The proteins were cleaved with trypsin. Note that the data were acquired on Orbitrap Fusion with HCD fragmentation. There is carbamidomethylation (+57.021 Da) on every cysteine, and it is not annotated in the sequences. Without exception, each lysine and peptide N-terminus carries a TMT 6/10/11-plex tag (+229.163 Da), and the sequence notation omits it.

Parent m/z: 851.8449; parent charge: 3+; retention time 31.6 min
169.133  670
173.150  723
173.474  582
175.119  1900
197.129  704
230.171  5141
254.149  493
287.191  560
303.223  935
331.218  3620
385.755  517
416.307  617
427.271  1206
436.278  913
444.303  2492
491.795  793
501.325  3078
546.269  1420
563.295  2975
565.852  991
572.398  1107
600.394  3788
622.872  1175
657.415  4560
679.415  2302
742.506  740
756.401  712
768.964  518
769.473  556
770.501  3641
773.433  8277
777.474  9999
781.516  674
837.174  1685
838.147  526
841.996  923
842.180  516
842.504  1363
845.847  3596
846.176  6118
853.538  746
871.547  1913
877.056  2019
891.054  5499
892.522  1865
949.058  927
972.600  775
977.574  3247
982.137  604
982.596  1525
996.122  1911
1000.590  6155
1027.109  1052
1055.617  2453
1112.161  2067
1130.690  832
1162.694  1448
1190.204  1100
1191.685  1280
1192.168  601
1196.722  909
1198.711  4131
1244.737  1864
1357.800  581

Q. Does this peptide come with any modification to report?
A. Nope.

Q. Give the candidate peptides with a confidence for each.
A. {"TLGVGITEPVLNKPLPSGFR": "firm"}

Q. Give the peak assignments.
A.
y1+	175.119
y5+	563.295
y7+	773.433
y8+	1130.690
y8++	565.852
y9+	1244.737
y9++	622.872
y10++	679.415
y12++	777.474
y13++	841.996
y14++	892.522
y15++	949.058
y16++	977.574
y17++	1027.109
y18++	1055.617
y19++	1112.161
b1+	331.218
b2+	444.303
b3+	501.325
b4+	600.394
b5+	657.415
b6+	770.501
b7+	871.547
b8+	1000.590
b10+	1196.722
b13++	891.054
b15++	996.122
b19++	1190.204
y5-NH3+	546.269
y7-NH3+	756.401
y12-NH3++	768.964
b7-H2O+	853.538
a1+	303.223
a2+	416.307
a4+	572.398
a6+	742.506
a8+	972.600
precursor-H2O+++	845.847
precursor-NH3+++	846.176
int. PV-CO	169.133
int. PV	197.129
int. PVLNK	781.516
intact tag	230.171
y12-NH3++ iso1	769.473
y13++ iso1	842.504